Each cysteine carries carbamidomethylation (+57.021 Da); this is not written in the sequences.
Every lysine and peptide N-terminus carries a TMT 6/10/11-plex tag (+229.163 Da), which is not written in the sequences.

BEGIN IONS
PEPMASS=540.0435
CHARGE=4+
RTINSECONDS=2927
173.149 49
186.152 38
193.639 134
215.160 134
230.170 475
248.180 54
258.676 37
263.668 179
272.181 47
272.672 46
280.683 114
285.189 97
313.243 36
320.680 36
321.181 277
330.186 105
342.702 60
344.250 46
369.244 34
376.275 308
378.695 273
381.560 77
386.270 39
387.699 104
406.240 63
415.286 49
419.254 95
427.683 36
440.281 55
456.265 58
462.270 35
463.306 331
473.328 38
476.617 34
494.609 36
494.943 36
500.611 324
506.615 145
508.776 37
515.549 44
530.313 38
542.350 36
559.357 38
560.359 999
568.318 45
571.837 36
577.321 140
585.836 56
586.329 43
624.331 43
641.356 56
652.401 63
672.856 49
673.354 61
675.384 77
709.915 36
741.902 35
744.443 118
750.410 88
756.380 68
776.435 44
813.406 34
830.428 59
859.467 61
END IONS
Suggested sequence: RAS[+79.9663]DDGKLTDPSK - 99%
Modified residues: phosphorylation on S3 | Error: +0.1 ppm | Matched intensity: 60% | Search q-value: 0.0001 | Protein: RAF proto-oncogene serine/threonine-protein kinase (RAF1, P04049) | Position in protein: 41-53 | Protein's organism: Homo sapiens | Observed mass: 2156.145 Da
Fragment ions: y1+ (376.28), y2+ (463.31), y3+ (560.36), y3++ (280.68), y4+ (675.38), y5+ (776.44), y8++ (652.40), y9++ (709.92), b1+ (386.27), b1++ (193.64), b5++ (427.68), y3-H2O+ (542.35), b2-NH3+ (440.28), b3-H3PO4++ (263.67), b4-H3PO4+ (641.36), b4-H3PO4++ (321.18), b5-H3PO4+ (756.38), b5-H3PO4++ (378.70), b6-H3PO4+ (813.41), b7-H3PO4++ (585.84), b10-H3PO4++ (750.41), prec-H3PO4++++ (515.55), int GK (415.29), int DGK (530.31), tag ion (230.17)

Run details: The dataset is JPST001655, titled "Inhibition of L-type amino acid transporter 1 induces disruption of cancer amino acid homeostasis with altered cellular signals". Species sampled: Homo sapiens. Experimental condition: material: biliary tract cancer cells; strain: KKU-100; time: 15 min; extract: Fe(III)-IMAC phosphopeptide enrichment. Digestion protease: trypsin. Mass spectrometer used: Q Exactive.